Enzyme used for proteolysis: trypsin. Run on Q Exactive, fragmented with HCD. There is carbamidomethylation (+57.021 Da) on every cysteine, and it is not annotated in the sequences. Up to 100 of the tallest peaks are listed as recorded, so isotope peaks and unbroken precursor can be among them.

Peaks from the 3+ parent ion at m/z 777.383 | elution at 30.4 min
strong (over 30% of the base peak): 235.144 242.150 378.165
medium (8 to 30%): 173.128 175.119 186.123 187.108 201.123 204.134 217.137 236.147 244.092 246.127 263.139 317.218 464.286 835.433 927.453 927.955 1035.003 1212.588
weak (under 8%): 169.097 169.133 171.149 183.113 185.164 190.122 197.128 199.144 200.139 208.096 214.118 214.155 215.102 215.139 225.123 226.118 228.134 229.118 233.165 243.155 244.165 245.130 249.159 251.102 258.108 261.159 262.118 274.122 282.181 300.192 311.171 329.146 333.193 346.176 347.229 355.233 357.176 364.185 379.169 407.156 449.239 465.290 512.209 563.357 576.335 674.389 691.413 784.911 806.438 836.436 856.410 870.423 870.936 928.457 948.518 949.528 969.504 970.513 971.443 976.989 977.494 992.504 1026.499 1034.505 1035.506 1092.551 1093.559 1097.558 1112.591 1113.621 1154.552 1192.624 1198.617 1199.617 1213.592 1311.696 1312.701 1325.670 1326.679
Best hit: YVDVNGDNKIDQYDQVFLGK (99%)
Mods: none; Calculated mass: 2329.1226 Da
Fragment ions: 186.123 is y_2-H2O; 187.108 is y_2-NH3; 200.139 is int. QV-CO; 201.123 is int. ID-CO; 204.134 is y_2; 214.118 is int. VN; 215.102 is int. VD; 228.134 is int. QV; 229.118 is int. ID; 233.165 is int. FL-CO; 235.144 is a_2; 236.147 is a_2 13C; 244.092 is int. DQ; 245.130 is b_2-H2O; 261.159 is int. FL; 263.139 is b_2; 282.181 is y_5²⁺; 300.192 is y_3-NH3; 317.218 is y_3; 329.146 is int. DVN; 357.176 is int. IDQ; 378.165 is b_3; 379.169 is b_3 13C; 407.156 is int. DQY; 464.286 is y_4; 465.290 is y_4 13C; 563.357 is y_5; 674.389 is y_6-NH3; 691.413 is y_6; 806.438 is y_7; 927.453 is y_16²⁺; 927.955 is y_16²⁺ 13C; 928.457 is y_16²⁺ 13C2; 969.504 is y_8; 970.513 is y_8 13C; 976.989 is y_17²⁺; 977.494 is y_17²⁺ 13C; 1034.505 is y_18²⁺; 1035.003 is y_18²⁺ 13C; 1035.506 is y_18²⁺ 13C2; 1097.558 is y_9; 1212.588 is y_10; 1213.592 is y_10 13C; 1325.670 is y_11; 1326.679 is y_11 13C